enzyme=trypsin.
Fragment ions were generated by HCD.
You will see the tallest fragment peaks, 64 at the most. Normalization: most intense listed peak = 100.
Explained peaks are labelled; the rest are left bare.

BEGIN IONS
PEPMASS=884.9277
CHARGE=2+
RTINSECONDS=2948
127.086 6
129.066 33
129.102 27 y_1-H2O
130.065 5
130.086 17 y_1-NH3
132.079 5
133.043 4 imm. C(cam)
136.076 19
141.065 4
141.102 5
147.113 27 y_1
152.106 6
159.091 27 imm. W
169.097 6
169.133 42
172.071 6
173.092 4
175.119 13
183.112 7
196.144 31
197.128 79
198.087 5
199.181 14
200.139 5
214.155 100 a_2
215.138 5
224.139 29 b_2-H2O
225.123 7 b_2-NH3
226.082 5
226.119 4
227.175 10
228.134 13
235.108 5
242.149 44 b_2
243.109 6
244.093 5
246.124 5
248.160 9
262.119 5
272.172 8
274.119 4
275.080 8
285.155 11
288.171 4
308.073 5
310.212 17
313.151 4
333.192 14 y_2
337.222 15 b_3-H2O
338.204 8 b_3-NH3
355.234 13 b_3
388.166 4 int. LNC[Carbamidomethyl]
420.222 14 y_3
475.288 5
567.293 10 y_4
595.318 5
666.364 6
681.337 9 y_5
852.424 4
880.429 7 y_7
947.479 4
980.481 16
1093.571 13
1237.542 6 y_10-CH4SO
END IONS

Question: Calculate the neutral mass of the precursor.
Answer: With 1.00728 as the proton mass, (m/z − 1.00728) × 2 = 1767.841 Da.

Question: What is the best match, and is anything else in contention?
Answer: QIILNC[Carbamidomethyl]M[Oxidation]AQNFSWK
Confidence: high